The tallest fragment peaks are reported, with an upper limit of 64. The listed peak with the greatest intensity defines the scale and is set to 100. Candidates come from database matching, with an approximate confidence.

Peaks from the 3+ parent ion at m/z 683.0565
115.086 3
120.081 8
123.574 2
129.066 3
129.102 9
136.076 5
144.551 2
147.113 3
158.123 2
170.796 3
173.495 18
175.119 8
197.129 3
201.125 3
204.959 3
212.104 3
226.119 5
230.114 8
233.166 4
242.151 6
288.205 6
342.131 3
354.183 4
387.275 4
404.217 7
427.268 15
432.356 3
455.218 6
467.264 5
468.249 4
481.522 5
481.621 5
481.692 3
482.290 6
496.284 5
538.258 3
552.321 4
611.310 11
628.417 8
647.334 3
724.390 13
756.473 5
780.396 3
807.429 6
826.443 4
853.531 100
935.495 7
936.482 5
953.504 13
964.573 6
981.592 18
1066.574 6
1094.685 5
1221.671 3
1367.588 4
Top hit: (+27.99)-LKPEDITQIQPQQLVLR 85%
Elemental formula: C91H155N25O28
Monoisotopic mass: 2046.1473 Da
Error: +0.2 ppm
Intensity explained: 72%
Bonds covered: 11 of 16
Taxon: Homo sapiens
Peak assignments: 175.119 y1 | 212.104 int. TQ-H2O | 226.119 int. QP | 230.114 int. TQ | 242.151 int. QI | 288.205 y2 | 342.131 int. PED | 354.183 b6-NH3++ | 387.275 y3 | 404.217 b7-H2O++ | 427.268 y7++ | 455.218 int. PEDI | 467.264 int. QIQP | 468.249 b8-H2O++ | 496.284 b4 | 611.310 b5 | 628.417 y5 | 724.390 b6 | 756.473 y6 | 807.429 b7-H2O | 853.531 y7 | 935.495 b8-H2O | 936.482 b8-NH3 | 953.504 b8 | 964.573 y8-NH3 | 981.592 y8 | 1066.574 b9 | 1094.685 y9

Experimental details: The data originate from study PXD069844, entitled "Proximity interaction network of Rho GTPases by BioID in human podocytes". The biological material was derived from Homo sapiens. Experimental condition: material: immortalized podocytes, streptavidin pulldown; treatment: BioID bait Cdc42; genotype: wild type. Proteins were cut into peptides with trypsin. Acquired on Orbitrap Fusion.